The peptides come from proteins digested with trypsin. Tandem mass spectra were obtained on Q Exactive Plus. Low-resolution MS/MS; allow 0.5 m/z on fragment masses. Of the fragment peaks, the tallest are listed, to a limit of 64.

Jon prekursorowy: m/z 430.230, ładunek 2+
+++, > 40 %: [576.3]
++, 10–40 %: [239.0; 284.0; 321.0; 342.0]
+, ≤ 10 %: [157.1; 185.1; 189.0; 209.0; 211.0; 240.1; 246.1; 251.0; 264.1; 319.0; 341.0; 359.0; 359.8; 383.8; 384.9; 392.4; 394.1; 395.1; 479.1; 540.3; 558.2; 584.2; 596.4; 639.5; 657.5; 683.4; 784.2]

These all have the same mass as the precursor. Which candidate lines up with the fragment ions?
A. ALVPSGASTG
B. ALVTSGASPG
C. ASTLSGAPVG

Result: A, ALVPSGASTG.

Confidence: confident
Assigned peaks: 576.3 y7, 284.0 b3, 185.1 b2, 596.4 b7, 157.1 a2, 392.4 y5, 558.2 y7-H2O, 479.1 y6, 264.1 y3, 246.1 y3-H2O, 683.4 b8